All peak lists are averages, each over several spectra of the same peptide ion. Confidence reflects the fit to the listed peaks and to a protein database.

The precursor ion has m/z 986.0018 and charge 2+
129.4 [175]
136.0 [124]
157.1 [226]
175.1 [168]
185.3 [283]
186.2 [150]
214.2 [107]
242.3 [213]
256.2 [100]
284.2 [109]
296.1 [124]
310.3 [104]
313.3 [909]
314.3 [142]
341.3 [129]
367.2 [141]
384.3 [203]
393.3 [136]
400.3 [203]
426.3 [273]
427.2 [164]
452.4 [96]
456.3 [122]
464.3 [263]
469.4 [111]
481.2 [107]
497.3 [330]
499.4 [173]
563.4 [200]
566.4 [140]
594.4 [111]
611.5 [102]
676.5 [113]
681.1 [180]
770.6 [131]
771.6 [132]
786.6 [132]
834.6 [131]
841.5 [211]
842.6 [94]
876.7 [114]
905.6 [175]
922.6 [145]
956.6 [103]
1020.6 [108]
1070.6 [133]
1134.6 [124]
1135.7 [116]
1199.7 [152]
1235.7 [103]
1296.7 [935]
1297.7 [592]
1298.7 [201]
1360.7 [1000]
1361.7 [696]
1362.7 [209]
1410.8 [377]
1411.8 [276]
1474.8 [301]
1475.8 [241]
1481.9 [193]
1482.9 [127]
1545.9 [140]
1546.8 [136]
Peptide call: AIQLANPENDASAIVAAM(ox)R
P(correct): 99%
Modified residues: oxidation on M18
Formula: C82H139N25O29S
Cleavages seen: 14 of 18
Residues whose order the peaks leave open: A1-I2, P7-E8, S12-A13, A17-M18
Explained peaks: y13+ (1360.7) | b3+ (313.3) | y13+ isotope (1361.7) | b5+ (497.3) | y14+ (1474.8) | b2+ (185.3) | b4+ (426.3) | y4+ (464.3) | y14+ isotope (1475.8) | a2+ or y1-H2O+ (157.1) | y5+ (563.4) | y13++ (681.1) | y9+ (905.6) | y1+ (175.1) | y15+ (1545.9) | y15+ isotope (1546.8) | y3+ (393.3) | y8+ (834.6) | y11+ (1134.6) | b3-NH3+ (296.1) | y6+ (676.5) | b6-NH3+ (594.4) | a5+ (469.4) | y10+ (1020.6) | b6+ (611.5)

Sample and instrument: Organism of origin: Zea mays. How were the ions fragmented? By HCD. The fragment scans are low resolution (about ±0.5 m/z).